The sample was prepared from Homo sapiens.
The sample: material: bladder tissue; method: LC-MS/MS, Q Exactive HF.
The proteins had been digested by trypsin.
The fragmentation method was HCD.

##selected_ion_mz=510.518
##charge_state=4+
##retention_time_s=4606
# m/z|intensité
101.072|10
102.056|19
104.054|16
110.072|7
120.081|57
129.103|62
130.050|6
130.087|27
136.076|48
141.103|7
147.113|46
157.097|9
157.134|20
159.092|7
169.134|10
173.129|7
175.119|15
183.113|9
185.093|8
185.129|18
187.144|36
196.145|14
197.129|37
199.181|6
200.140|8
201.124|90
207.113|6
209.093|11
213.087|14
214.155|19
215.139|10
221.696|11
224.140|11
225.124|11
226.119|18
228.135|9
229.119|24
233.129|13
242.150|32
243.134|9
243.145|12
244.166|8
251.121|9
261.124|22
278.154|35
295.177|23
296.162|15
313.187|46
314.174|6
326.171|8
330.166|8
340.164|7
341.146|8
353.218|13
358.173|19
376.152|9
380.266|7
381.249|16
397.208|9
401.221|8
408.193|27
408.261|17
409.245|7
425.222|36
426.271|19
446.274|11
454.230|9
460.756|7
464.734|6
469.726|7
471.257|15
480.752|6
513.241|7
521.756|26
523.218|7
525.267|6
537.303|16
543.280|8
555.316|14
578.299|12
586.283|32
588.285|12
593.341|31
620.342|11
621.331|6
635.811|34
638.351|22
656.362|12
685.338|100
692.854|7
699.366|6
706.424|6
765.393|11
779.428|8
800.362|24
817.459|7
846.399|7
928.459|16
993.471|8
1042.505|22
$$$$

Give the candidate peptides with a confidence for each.
QLALETIDINKDPYFMK (almost certain)

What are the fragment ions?
101.072 a1; 102.056 immonium E; 104.054 immonium M; 120.081 immonium F; 129.103 y1-H2O; 130.087 y1-NH3; 136.076 immonium Y; 147.113 y1; 157.134 LA-CO internal; 185.093 DP-CO internal; 185.129 LA internal; 187.144 TI-CO internal; 197.129 TI-H2O internal; 200.140 IN-CO internal; 201.124 ID-CO internal; 213.087 DP internal; 214.155 a2; 215.139 TI internal; 224.140 b2-H2O; 225.124 b2-NH3; 228.135 IN internal; 229.119 ID internal; 242.150 b2; 243.134 LE internal; 243.145 NK internal; 261.124 y2-NH3; 278.154 y2; 295.177 b3-H2O; 296.162 b3-NH3; 313.187 b3; 314.174 ALE internal; 330.166 TID internal; 358.173 NKD internal; 376.152 DPY internal; 408.193 y3-NH3; 408.261 b4-H2O; 409.245 b4-NH3; 425.222 y3; 426.271 b4; 464.734 y7²⁺; 471.257 DINK internal; 513.241 y8-NH3²⁺; 521.756 y8²⁺; 523.218 DPYF internal; 537.303 b5-H2O; 555.316 b5; 578.299 y9²⁺; 588.285 y4; 635.811 y10²⁺; 638.351 b6-H2O; 656.362 b6; 685.338 y5; 800.362 y6; 928.459 y7; 1042.505 y8